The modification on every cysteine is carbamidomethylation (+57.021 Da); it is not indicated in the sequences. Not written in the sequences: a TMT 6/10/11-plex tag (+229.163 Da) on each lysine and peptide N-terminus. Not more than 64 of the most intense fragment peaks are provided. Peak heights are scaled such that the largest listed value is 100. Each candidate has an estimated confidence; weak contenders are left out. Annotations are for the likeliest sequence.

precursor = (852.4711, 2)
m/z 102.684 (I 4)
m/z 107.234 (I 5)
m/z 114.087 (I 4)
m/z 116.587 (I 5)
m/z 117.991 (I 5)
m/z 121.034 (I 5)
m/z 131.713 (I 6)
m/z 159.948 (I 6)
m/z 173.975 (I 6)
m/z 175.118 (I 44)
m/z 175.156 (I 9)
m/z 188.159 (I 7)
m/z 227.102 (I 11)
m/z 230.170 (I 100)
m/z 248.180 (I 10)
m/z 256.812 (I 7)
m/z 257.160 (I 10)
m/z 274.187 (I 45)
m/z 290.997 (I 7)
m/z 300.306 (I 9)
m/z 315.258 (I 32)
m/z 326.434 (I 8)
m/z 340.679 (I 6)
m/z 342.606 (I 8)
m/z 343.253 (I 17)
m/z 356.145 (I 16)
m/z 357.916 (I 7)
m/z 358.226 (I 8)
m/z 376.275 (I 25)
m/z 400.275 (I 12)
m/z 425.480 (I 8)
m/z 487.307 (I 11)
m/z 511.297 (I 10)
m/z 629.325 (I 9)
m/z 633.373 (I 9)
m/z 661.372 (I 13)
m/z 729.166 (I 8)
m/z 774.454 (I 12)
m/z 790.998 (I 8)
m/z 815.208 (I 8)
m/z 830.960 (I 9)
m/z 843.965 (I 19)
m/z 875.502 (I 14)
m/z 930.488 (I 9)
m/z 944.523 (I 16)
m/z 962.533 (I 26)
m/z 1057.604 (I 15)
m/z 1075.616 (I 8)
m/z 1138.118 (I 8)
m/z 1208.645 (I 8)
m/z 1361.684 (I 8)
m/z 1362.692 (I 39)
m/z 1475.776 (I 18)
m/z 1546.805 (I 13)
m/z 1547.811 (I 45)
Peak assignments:
175.118  y1
227.102  int PE
230.170  intact tag
257.160  y2-NH3
274.187  y2
315.258  a1
343.253  b1
356.145  int PEE
400.275  b2
487.307  b3
629.325  y5
633.373  a5
661.372  b5
774.454  b6
843.965  precursor-NH3^2
875.502  b7
930.488  y8
944.523  b8-H2O
962.533  b8
1057.604  b9-H2O
1075.616  b9
1361.684  y13
Candidates:
1. LGSSSLTSIPEEVR (99%)
Elemental formula: C70[13C]4H127N18[15N]O26; Monoisotopic mass: 1702.9304 Da; Share of listed intensity explained: 57%; Backbone bonds with an ion: 10 of 13; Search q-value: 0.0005; Source protein: SCY1-like protein 2 (Scyl2, Q8CFE4); Precursor neutral mass: 1702.928 Da; Order taken from the database: P10-E12

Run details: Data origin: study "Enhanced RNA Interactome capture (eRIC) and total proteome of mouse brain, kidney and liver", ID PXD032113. Sampled organism(s): Mus musculus. Ex vivo enhanced RNA interactome capture (eRIC) was used to define the RNA-bound proteomes of mouse brain, kidney and liver, comparing UV-crosslinked organ cryosections with non-crosslinked controls and with the total proteome input. Organ cryosections UV-crosslinked (254 nm) or not, lysed, poly(A) RNPs captured on LNA2.T beads and RNase-eluted; SP3 digestion, TMT10plex labelling, high-pH fractionation; nano-LC C18 on Orbitrap Fusion Lumos, positive DDA. Sample conditions: strain: C57BL/6J; genotype: wild type. Digest: trypsin. Instrument | Orbitrap Fusion Lumos.